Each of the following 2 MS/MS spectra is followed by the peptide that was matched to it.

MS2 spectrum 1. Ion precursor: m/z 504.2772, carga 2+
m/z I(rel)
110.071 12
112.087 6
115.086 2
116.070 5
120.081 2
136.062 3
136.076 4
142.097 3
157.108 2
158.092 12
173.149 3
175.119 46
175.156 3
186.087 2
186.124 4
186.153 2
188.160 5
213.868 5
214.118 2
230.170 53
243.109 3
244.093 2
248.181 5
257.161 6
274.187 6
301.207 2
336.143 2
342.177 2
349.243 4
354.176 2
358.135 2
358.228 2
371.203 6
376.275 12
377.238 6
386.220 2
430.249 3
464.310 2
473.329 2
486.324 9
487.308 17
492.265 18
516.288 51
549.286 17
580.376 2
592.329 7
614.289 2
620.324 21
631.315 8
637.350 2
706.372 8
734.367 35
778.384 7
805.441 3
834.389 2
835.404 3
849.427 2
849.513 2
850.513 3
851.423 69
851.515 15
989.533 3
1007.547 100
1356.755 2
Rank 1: RTYAGANVR
P(correct): 0.90
Mass error: +8.9 ppm; Share of listed intensity explained: 64%
Annotated peaks: 112.087 is imm R-NH3 | 136.076 is imm Y | 157.108 is y1-H2O | 158.092 is y1-NH3 | 175.119 is y1 | 186.087 is internal-AN | 186.124 is internal-NV-CO | 214.118 is internal-NV | 243.109 is internal-GAN | 257.161 is y2-NH3 | 274.187 is y2 | 342.177 is internal-GANV | 371.203 is y3-NH3 | 492.265 is b4 | 516.288 is y5 | 549.286 is b5 | 620.324 is b6 | 706.372 is a7 | 734.367 is b7 | 851.423 is y8 | 1007.547 is parent

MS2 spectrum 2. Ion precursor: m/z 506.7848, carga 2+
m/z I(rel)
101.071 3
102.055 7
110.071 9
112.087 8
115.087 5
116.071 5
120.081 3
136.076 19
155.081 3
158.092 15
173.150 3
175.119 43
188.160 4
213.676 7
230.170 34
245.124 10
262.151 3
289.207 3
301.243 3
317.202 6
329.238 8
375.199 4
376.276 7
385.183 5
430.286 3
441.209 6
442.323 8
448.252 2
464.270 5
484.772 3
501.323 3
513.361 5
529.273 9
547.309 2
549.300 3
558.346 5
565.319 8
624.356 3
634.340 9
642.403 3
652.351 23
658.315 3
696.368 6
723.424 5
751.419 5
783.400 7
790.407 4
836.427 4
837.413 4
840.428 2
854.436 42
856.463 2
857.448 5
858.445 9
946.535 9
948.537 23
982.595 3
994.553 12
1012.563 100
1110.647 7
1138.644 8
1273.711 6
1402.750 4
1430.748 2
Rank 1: (+229.16)-SFTSVSR
P(correct): 0.99
Mass error: -0.2 ppm; Share of listed intensity explained: 50%
Annotated peaks: 112.087 is imm R-NH3 | 120.081 is imm F | 158.092 is y1-NH3 | 175.119 is y1 | 230.170 is whole tag | 245.124 is y2-NH3 | 262.151 is y2 | 289.207 is a1 | 317.202 is b1 | 448.252 is y4 | 464.270 is b2 | 547.309 is b3-H2O | 549.300 is y5 | 565.319 is b3 | 624.356 is a4 | 634.340 is b4-H2O | 652.351 is b4 | 696.368 is y6 | 723.424 is a5 | 751.419 is b5 | 1012.563 is parent

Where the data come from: In terms of species, the sample is from Homo sapiens. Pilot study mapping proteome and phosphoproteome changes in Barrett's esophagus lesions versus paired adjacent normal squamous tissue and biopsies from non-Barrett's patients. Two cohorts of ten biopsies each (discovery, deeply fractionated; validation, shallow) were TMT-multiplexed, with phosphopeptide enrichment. Experimental condition: material: esophageal biopsy; multiplexed: Barrett's esophagus, paired adjacent normal and non-Barrett's control biopsies. Protease for the digest: trypsin. Instrument = Q Exactive HF-X. These are deconvoluted peaks, so an ion of higher charge, the precursor included, can appear at its 1+ m/z.